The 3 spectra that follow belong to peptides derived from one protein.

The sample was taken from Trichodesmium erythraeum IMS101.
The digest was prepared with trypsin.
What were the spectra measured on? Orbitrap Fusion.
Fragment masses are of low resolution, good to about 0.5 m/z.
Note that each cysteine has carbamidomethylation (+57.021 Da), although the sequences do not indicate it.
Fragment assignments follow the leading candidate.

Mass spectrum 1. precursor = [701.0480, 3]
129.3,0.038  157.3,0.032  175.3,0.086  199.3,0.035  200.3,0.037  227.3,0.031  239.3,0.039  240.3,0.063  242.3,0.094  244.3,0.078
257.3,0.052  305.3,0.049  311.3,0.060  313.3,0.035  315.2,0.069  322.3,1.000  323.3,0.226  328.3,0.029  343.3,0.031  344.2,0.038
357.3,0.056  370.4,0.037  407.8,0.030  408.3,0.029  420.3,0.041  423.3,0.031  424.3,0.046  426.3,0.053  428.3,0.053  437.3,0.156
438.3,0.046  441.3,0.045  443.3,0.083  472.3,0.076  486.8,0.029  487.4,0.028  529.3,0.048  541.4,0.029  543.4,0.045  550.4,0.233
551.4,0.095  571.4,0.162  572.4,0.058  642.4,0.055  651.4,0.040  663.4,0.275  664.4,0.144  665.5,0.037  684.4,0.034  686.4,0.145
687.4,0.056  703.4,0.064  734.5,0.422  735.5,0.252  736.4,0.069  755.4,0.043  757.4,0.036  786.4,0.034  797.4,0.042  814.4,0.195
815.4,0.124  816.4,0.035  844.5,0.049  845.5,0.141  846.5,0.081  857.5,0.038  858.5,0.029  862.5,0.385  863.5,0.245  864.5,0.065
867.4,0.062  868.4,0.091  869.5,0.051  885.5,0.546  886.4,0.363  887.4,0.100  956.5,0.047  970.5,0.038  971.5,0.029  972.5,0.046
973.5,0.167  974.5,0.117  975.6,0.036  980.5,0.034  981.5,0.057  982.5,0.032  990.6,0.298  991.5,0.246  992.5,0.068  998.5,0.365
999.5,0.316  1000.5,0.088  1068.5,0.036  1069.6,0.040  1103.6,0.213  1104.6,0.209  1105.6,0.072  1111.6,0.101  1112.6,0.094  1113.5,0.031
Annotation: y2 +FR = 322.3 | y3 +D = 437.3 | y4 +I = 550.4 | y5 +I = 663.4 | y6 +A = 734.5 | y7 +Q = 862.5 | y8 +Q = 990.6 | y9 +I = 1103.6 | b2 +KD = 244.3 | b3 +I = 357.3 | b4 +D = 472.3 | b5 +V = 571.4 | b6 +D = 686.4 | b7 +Q = 814.4 | b8 +A = 885.5 | b8 2+ = 443.3 | b9 +I = 998.5 | b10 +I = 1111.6 | b12 2+ +QQ = 684.4 | y3-NH3 = 420.3 | y7-H2O = 844.5 | y7-NH3 = 845.5 | y8-NH3 = 973.5 | b7-NH3 = 797.4 | b8-H2O = 867.4 | b8-NH3 = 868.4 | b9-H2O = 980.5 | y3 13C = 438.3 | y4 13C = 551.4 | b5 13C = 572.4 | y5 13C = 664.4 | b6 13C = 687.4 | y6 13C = 735.5 | y7-NH3 13C = 846.5 | y7 13C = 863.5 | b8-NH3 13C = 869.5 | b8 13C = 886.4 | y8-NH3 13C = 974.5
Match: KDIDVDQAIIQQAIIDFR - 99%

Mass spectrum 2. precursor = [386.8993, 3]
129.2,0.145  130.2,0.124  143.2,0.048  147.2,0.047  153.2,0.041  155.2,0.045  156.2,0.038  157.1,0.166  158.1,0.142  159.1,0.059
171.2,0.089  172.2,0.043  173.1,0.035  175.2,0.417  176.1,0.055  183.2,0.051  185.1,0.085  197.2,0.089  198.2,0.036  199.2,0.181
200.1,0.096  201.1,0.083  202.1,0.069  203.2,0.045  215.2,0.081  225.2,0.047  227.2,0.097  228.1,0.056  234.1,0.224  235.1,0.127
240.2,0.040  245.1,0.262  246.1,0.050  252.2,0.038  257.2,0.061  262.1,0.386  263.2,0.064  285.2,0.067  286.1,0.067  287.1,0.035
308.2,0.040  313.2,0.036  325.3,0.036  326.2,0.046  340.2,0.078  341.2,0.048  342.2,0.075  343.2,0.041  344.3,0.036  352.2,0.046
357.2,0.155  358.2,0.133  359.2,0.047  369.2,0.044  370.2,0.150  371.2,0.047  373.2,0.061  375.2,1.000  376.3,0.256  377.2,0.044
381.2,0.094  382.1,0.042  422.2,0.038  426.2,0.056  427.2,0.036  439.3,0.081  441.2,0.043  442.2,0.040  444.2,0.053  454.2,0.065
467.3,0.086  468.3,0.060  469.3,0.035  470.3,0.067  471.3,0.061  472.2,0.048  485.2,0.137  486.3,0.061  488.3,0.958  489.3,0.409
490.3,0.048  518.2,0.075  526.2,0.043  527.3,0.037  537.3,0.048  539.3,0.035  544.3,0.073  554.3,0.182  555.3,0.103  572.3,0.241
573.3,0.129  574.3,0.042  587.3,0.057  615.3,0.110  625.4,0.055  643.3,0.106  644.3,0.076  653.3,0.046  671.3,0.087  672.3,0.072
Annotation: y1 +R = 175.2 | y2 +S = 262.1 | y3 +L = 375.2 | y4 +I = 488.3 | y5 +V = 587.3 | b3 +KAG = 257.2 | b3 2+ = 129.2 | b4 +L = 370.2 | b5 +D = 485.2 | b6 +S = 572.3 | b7 +V = 671.3 | y1-H2O = 157.1 | y3-H2O = 357.2 | b5-H2O = 467.3 | b6-H2O = 554.3 | y2-NH3 or y4 2+ = 245.1 | b4 13C = 371.2 | y3 13C = 376.3 | b5 13C = 486.3 | y4 13C = 489.3
Match: KAGLDSVILSR - 99%

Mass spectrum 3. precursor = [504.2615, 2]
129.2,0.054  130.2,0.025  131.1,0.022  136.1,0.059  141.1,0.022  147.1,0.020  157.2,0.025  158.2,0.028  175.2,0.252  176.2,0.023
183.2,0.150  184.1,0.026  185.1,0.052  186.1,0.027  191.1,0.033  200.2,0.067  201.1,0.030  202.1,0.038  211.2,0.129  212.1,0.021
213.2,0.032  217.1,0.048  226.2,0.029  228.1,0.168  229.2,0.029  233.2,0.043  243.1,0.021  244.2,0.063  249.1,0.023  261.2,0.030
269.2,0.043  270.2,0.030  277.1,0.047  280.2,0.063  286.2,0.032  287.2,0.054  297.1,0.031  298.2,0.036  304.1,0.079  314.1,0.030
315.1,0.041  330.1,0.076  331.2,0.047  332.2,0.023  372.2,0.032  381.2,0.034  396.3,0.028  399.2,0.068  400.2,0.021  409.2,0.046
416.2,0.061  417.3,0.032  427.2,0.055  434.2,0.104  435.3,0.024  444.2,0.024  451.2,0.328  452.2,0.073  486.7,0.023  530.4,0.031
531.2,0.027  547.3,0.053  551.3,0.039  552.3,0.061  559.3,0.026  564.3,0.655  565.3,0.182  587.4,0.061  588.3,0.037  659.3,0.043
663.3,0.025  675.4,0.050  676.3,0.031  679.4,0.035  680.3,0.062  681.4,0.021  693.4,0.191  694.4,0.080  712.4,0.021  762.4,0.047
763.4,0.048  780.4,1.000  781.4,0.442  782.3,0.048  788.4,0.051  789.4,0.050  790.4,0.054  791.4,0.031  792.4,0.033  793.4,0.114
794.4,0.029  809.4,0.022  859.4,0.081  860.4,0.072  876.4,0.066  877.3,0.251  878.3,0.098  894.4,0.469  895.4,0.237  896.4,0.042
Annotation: y1 +R = 175.2 | y2 +E = 304.1 | y3 +F = 451.2 | y4 +L = 564.3 | y5 +E = 693.4 | y6 +S = 780.4 | y7 +N = 894.4 | b2 +LN = 228.1 | b3 +S = 315.1 | b4 +E = 444.2 | y2-H2O = 286.2 | y3-NH3 = 434.2 | y4-NH3 = 547.3 | y5-H2O = 675.4 | y6-H2O = 762.4 | y6-NH3 = 763.4 | y7-H2O = 876.4 | y7-NH3 = 877.3 | b2-NH3 = 211.2 | b3-H2O = 297.1 | b3-NH3 = 298.2 | b4-NH3 = 427.2 | a2 = 200.2 | y3-NH3 13C = 435.3 | y3 13C = 452.2 | y4 13C = 565.3 | y5 13C = 694.4 | y6 13C = 781.4 | y7-NH3 13C = 878.3 | y7 13C = 895.4
Match: LNSELFER - 99%

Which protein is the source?
peptidylprolyl isomerase (Tery_3559, Q10YN0).

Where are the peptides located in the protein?
KDIDVDQAIIQQAIIDFR (50-67), KAGLDSVILSR (122-132), LNSELFER (230-237).

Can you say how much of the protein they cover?
Together they cover 37 out of 254 residues (15%).